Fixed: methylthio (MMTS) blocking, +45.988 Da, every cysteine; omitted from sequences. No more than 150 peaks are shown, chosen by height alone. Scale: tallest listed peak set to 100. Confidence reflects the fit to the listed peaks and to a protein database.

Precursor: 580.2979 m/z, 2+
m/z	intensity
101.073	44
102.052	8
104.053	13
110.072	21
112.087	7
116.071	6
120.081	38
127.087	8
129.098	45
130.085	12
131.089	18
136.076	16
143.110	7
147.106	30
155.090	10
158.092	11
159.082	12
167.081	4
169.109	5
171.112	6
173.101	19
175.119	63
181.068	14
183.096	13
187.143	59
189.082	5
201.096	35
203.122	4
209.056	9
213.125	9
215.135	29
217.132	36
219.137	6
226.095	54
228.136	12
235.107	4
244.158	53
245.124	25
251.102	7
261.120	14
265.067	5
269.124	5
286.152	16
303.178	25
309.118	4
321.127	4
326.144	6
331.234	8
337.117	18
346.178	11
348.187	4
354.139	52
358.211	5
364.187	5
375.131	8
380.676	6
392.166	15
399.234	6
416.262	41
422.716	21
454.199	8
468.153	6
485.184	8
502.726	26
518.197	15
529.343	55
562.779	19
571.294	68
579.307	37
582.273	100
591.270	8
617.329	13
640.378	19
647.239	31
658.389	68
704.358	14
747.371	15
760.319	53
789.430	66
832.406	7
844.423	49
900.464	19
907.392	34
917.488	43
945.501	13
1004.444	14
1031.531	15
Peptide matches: {"QNQMELLQR": "confident, 99%"}
Calculated mass: 1158.5815 Da; Precursor error: -0.3 ppm; Explained intensity: 34%; Precursor neutral mass: 1158.581 Da
Peak identities: a1 (101.07); imm(M) (104.05); imm(R-NH3) (112.09); y1-NH3 (158.09); y1 (175.12); y2-NH3 (286.15); y2 (303.18); b3-NH3 (354.14); y3-NH3 (399.23); y3 (416.26); b4-NH3 (485.18); y4 (529.34); prec-H2O^2 (571.29); y5-H2O (640.38); y5 (658.39); y6 (789.43); y7-NH3 (900.46); y7 (917.49); y8 (1031.53)

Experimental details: Source species: Gallus gallus. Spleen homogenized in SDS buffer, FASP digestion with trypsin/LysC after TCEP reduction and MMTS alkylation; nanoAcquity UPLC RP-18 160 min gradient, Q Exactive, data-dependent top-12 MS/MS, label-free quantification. Experimental condition: strain: specific-pathogen-free White Leghorn; material: spleen; time: 4 days post-infection. Digestion of the proteins employed trypsin. Run on Q Exactive.